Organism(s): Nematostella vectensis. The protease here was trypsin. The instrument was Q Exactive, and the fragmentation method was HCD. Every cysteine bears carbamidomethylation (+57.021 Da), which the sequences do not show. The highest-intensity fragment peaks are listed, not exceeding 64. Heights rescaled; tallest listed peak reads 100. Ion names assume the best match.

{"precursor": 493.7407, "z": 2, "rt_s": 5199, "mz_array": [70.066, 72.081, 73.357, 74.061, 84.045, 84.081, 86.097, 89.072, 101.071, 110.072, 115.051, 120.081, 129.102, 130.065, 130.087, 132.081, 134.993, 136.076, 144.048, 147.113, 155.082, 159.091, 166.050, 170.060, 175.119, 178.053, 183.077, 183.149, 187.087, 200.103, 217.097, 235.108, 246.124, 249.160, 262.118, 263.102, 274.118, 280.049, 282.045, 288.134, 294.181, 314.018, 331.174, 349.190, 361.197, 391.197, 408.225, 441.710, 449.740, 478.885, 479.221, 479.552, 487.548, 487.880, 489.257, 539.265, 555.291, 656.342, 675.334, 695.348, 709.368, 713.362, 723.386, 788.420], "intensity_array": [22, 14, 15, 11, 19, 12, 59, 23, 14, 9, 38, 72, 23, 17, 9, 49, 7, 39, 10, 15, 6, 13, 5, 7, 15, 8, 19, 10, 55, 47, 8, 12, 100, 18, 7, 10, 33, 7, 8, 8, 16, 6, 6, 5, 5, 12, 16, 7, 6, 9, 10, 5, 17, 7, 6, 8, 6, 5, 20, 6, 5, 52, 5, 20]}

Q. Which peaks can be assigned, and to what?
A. {"147.113": "y1 +K", "294.181": "y2 +F", "408.225": "y3 +N", "555.291": "y4 +F", "656.342": "y5 +T", "713.362": "y6 +G", "274.118": "b2 +SW", "129.102": "y1-H2O", "130.087": "y1-NH3", "391.197": "y3-NH3", "695.348": "y6-H2O", "441.710": "y7-NH3²⁺", "246.124": "a2", "74.061": "immonium T", "84.081": "immonium K-NH3", "120.081": "immonium F", "159.091": "immonium W"}

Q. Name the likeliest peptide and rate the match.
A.
1) SWGTFNFK [0.99]

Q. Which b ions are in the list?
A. b2.

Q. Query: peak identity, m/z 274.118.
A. It is b2 at m/z 274.118: the first 2 residues (SW), charge 1+.